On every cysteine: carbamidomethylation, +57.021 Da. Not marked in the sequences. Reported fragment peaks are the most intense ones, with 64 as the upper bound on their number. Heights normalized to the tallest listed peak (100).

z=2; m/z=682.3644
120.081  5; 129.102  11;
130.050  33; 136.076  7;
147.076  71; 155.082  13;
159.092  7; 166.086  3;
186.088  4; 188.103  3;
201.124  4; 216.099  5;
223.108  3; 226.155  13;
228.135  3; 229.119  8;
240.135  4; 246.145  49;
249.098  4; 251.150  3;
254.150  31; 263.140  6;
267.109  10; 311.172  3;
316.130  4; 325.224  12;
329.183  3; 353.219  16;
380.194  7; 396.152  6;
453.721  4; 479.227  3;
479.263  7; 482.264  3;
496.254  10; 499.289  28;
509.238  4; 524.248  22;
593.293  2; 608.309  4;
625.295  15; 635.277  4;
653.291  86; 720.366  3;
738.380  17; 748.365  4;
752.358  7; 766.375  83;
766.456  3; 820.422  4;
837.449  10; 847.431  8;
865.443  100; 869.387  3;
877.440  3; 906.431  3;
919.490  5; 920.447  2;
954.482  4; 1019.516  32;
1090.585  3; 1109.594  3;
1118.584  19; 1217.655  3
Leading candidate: SGIEHEIVPGVVQ, probability 0.99
Modifications: none | Elemental formula: C60H98N16O20 | Theoretical neutral mass: 1362.7143 Da | Intensity explained: 83% | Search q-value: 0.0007 | From protein: Probable isocitrate dehydrogenase [NAD] subunit alpha, mitochondrial (idha-1, Q93714) | Residues: 147-159
Assigned peaks: 147.076 -> y1, 246.145 -> y2, 499.289 -> y5, 524.248 -> b5, 653.291 -> b6, 766.375 -> b7, 865.443 -> b8, 1019.516 -> b10, 1118.584 -> b11, 1217.655 -> b12, 130.050 -> y1-NH3, 228.135 -> y2-H2O, 229.119 -> y2-NH3, 482.264 -> y5-NH3, 240.135 -> b3-H2O, 635.277 -> b6-H2O, 748.365 -> b7-H2O, 847.431 -> b8-H2O, 496.254 -> a5, 625.295 -> a6, 738.380 -> a7, 837.449 -> a8, 1090.585 -> a11, 155.082 -> PG internal, 249.098 -> EH-H2O internal, 254.150 -> VPG internal, 267.109 -> EH internal, 353.219 -> VPGV internal, 380.194 -> IEH internal, 396.152 -> EHE internal, 479.263 -> HEIV internal, 509.238 -> IEHE internal

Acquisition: The sample under study is from Caenorhabditis elegans. Recorded for this sample: strain: syp-4::ha(ie29); gfp::cosa-1(meIs8); genotype: HA-tagged SYP-4, GFP-tagged COSA-1; material: meiotic nuclei from germline; time: young adult (48 hours after L1); medium: peptone-enriched nematode growth medium with E. coli OP50; treatment: bait: anti-HA antibody (SYP-4::HA); extract: anti-HA immunoprecipitation, in-gel digestion. The proteins underwent chymotrypsin digestion.